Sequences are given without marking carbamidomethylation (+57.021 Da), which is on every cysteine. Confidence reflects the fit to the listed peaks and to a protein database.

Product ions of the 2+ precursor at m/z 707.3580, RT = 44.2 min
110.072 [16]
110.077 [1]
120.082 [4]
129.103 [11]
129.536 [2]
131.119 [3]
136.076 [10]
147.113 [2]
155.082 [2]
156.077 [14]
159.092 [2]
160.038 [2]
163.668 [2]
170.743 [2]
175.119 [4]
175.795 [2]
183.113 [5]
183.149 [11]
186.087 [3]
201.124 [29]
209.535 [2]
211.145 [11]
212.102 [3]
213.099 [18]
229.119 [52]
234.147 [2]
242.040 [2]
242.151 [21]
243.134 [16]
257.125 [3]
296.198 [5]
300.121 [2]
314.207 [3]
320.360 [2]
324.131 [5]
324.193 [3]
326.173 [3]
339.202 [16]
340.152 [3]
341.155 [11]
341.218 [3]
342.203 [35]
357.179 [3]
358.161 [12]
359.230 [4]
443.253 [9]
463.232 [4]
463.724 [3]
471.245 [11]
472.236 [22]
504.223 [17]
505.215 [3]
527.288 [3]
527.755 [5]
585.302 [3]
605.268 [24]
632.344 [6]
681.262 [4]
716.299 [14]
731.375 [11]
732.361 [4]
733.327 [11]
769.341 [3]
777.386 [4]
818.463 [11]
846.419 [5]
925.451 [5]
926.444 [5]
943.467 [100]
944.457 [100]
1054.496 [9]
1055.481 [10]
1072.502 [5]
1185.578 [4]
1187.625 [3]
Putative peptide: LDLQ[+0.9840]PLQTYQGH
How sure: almost certain, 99%
Modified residues: deamidation on Q4 | Formula: C63H96N16O21 | Intensity explained: 71% | From protein: Transcription factor Sp6 (SP6, Q3SY56) | Observed mass: 1412.701 Da | Residues the ladder does not order: L1-D2
Annotated peaks: 110.072 imm H | 136.076 imm Y | 156.077 y1 | 183.149 PL-28 internal | 186.087 QG internal | 201.124 a2 | 211.145 PL internal | 213.099 y2 | 229.119 b2 | 242.151 LQ internal | 243.134 LQ[+0.9840] internal | 314.207 a3 | 324.131 y3-17 | 324.193 b3-18 | 339.202 PLQ internal | 341.155 y3 | 342.203 b3 | 358.161 y6-18^2 | 443.253 a4 | 463.232 y8-18^2 | 463.724 y8-17^2 | 471.245 b4 | 472.236 y8^2 | 504.223 y4 | 527.755 y9-18^2 | 605.268 y5 | 716.299 y6-17 | 731.375 PLQTYQ internal | 733.327 y6 | 846.419 y7 | 925.451 y8-18 | 926.444 y8-17 | 943.467 y8 | 1054.496 y9-18 | 1055.481 y9-17 | 1072.502 y9 | 1185.578 y10

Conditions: Sample source (organism): Homo sapiens. Which fragmentation method? HCD.